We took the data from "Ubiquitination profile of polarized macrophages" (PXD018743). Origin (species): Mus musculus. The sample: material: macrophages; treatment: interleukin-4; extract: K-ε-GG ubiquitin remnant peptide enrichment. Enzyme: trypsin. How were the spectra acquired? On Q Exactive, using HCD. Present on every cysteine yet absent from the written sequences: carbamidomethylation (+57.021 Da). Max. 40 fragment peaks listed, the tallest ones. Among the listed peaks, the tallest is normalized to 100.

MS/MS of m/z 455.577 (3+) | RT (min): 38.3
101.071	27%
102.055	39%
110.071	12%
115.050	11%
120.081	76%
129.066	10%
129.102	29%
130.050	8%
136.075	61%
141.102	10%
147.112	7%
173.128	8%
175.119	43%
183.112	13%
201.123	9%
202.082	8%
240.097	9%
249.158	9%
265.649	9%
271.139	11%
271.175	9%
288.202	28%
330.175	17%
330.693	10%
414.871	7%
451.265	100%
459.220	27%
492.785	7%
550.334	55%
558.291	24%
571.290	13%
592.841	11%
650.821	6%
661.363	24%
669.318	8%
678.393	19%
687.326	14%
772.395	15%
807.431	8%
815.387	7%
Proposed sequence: SK[+114.0429]EVEQVYLR
Confidence in the match: 0.99
Other contenders: nothing close
PTMs: a diglycine remnant of ubiquitin on K2; Share of listed intensity explained: 62%; Cleavages seen: 8 of 9; Source protein: Meteorin-like protein (Metrnl, Q8VE43); Location: 65-74; Precursor neutral mass: 1363.709 Da
Labelled peaks:
y1	175.12
y2	288.20
y3	451.27
y4	550.33
y5	678.39
y6	807.43
b2	330.18
b3	459.22
b4	558.29
b5	687.33
b6	815.39
y2-NH3	271.18
y5-NH3	661.36
b5-H2O	669.32
Imm-Q	101.07
Imm-E	102.06
Imm-Y	136.08